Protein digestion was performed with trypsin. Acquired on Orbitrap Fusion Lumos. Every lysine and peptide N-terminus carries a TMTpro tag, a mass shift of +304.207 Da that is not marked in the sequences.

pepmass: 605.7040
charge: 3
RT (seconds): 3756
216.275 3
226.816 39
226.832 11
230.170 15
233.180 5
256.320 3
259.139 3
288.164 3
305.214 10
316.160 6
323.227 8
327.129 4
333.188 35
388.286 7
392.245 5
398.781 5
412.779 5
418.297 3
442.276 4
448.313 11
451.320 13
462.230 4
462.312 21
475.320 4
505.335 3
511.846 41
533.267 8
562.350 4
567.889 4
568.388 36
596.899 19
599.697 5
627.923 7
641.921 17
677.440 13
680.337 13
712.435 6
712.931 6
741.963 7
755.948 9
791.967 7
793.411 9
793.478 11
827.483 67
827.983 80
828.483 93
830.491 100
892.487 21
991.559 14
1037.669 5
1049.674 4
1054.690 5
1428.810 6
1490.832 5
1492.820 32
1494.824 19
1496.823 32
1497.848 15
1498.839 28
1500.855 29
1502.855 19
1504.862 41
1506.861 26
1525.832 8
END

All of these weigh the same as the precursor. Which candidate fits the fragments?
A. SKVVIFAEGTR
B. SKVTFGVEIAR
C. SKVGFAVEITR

Best fit: A
b and y ions matched: 15 for A, 6 for B and 6 for C.

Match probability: 99%
Fragment annotation:
- y2-NH3, 259.139
- whole tag, 305.214
- y3-NH3, 316.160
- y3, 333.188
- b1, 392.245
- b2++, 412.779
- y4, 462.230
- b3++, 462.312
- b4++, 511.846
- y5, 533.267
- b5++, 568.388
- precursor-H2O+++, 599.697
- b6++, 641.921
- b7++, 677.440
- y6, 680.337
- y10++, 712.435
- y10++ 13C, 712.931
- b8++, 741.963
- y8, 892.487
- y9, 991.559